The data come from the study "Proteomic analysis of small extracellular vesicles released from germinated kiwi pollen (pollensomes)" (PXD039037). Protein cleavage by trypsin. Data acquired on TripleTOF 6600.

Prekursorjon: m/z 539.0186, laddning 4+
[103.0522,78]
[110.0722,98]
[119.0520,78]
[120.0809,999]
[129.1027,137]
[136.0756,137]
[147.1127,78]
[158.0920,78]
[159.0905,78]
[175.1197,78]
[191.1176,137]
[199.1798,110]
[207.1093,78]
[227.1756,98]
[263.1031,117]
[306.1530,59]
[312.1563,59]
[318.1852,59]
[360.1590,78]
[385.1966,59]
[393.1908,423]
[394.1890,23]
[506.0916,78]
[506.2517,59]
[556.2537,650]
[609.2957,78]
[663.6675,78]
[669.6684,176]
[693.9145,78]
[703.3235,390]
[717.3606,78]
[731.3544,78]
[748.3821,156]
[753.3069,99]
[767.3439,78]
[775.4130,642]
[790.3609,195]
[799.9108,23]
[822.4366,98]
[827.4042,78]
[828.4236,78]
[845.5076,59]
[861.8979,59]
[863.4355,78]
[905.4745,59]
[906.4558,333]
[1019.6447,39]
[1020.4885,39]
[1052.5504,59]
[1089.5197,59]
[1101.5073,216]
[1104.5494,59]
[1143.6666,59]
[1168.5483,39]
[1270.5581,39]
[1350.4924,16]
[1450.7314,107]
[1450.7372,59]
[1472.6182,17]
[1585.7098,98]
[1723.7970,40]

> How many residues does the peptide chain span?
19 residues long.

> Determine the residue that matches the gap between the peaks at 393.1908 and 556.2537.
The gap equals 163.0629 and corresponds to tyrosine (Y), which has a residue mass of 163.0633.

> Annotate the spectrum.
m/z 175.12: y1
m/z 393.19: y3
m/z 556.25: y4
m/z 703.32: y5
m/z 790.36: y6
m/z 1101.51: y9
m/z 861.90: y15^2+
m/z 827.40: b8
m/z 1052.55: b10
m/z 1450.73: b14
m/z 158.09: y1-NH3
m/z 717.36: b14-NH3^2+
m/z 191.12: a2
m/z 312.16: internal PDV
m/z 110.07: immonium H
m/z 120.08: immonium F
m/z 136.08: immonium Y

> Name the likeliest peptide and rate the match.
FAVIHGDSPKPDVSFYSMR, 0.99

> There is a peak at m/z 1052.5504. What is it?
It is b10 at m/z 1052.5504: the first 10 residues (FAVIHGDSPK), charge 1+.